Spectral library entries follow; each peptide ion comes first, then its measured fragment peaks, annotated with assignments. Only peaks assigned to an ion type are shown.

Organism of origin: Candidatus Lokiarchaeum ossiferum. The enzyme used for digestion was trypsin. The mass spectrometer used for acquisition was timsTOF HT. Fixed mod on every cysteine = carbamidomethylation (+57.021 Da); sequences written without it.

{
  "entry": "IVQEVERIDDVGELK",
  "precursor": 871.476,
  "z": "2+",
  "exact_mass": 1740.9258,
  "ms2": [[242.184,3.8,"y2-H2O"],[389.232,4.9,"y3"],[399.224,3.4,"int. VGEL"],[446.259,25.8,"y4"],[452.259,4.3,"b4-H2O"],[545.328,100.0,"y5"],[569.336,5.2,"b5"],[648.834,6.3,"b11^2"],[660.356,23.6,"y6"],[692.359,3.6,"y12-H2O^2"],[692.839,5.4,"y12-NH3^2"],[701.364,5.3,"y12^2"],[733.363,7.0,"b13-NH3^2"],[741.886,4.6,"b13^2"],[765.402,8.1,"y13^2"],[765.897,8.5,"y13^2+i"],[775.383,3.6,"y7"],[854.481,3.3,"b7"],[862.458,9.2,"p-H2O^2"],[862.953,35.5,"p-NH3^2"],[967.557,4.8,"b8"],[1044.575,6.9,"y9"],[1082.595,16.8,"b9"],[1197.612,37.6,"b10"],[1296.680,10.3,"b11"],[1482.737,3.5,"b13"]]
}
Confidence in the match: secure

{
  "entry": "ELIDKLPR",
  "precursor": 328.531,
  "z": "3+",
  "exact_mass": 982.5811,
  "ms2": [[215.141,4.6,"a2"],[255.145,13.0,"y2-NH3"],[272.168,53.6,"y2"],[314.695,5.9,"y5^2"],[357.215,12.4,"int. IDK"],[385.258,41.2,"y3"],[496.326,10.7,"y4-NH3"],[513.354,3.1,"y4"],[610.369,15.8,"y5-H2O"],[611.354,3.8,"y5-NH3"],[628.377,100.0,"y5"],[741.461,2.2,"y6"]]
}
Confidence in the match: secure

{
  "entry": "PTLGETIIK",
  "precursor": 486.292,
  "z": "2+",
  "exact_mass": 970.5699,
  "ms2": [[260.196,11.2,"y2"],[328.224,3.2,"int. TII"],[369.215,2.8,"b4"],[401.202,17.4,"int. TLGE"],[474.327,13.3,"y4"],[477.284,6.2,"p-H2O^2"],[498.258,14.1,"b5"],[581.290,16.3,"b6-H2O"],[599.302,32.6,"b6"],[603.375,3.9,"y5"],[642.374,3.9,"y6-H2O"],[660.394,69.2,"y6"],[684.387,6.4,"a7"],[694.368,10.9,"b7-H2O"],[712.387,22.0,"b7"],[755.464,2.3,"y7-H2O"],[773.474,99.5,"y7"],[856.510,10.3,"y8-H2O"],[874.524,100.0,"y8"]]
}
Confidence in the match: secure

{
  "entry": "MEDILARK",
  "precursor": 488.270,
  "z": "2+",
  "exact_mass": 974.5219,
  "ms2": [[233.096,3.6,"a2"],[245.077,1.9,"int. ED"],[261.088,5.0,"b2"],[300.717,1.6,"y5^2"],[303.210,1.3,"y2"],[357.221,1.7,"y3-NH3"],[358.105,1.1,"b3-H2O"],[358.233,1.4,"y6^2"],[374.250,16.1,"y3"],[376.116,20.2,"b3"],[414.232,1.2,"y7-NH3^2"],[422.748,3.3,"y7^2"],[470.306,1.2,"y4-NH3"],[479.760,3.5,"p-NH3^2"],[583.387,2.1,"y5-NH3"],[600.419,25.2,"y5"],[697.431,1.8,"y6-H2O"],[698.419,6.5,"y6-NH3"],[715.449,100.0,"y6"],[826.484,11.0,"y7-H2O"],[827.458,4.5,"y7-NH3"],[844.487,58.7,"y7"]]
}
Confidence in the match: secure